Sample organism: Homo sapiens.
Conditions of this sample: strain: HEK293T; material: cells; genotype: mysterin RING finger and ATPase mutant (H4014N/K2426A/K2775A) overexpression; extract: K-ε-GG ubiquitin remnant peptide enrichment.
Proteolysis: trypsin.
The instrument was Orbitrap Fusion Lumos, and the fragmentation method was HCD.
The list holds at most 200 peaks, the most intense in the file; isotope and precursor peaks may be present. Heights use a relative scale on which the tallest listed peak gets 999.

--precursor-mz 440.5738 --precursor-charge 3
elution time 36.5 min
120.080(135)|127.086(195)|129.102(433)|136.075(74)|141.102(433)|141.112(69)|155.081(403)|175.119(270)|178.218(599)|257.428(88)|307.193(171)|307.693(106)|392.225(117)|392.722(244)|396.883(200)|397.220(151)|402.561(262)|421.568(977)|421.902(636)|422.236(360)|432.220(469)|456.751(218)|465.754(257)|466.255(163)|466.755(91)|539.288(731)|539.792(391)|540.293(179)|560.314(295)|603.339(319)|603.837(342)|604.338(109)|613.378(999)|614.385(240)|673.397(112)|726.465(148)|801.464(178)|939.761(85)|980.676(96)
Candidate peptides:
- K[+114.0429]FEQLKQER, 0.99
Elemental formula: C57H94N18O18
Monoisotopic mass: 1318.6993 Da
Mass error: +0.2 ppm
Bond coverage: 7 of 8
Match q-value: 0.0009
Residues whose order the peaks leave open: Q7-E8
Fragment annotation: immonium F 120.080, y1 175.119, y6-H2O²⁺ 392.225, y6-NH3²⁺ 392.722, y3 432.220, y7-H2O²⁺ 456.751, y7²⁺ 465.754, y7²⁺ 13C 466.255, y7²⁺ 13C2 466.755, y8²⁺ 539.288, y8²⁺ 13C 539.792, y8²⁺ 13C2 540.293, y4 560.314, y5 673.397, y6 801.464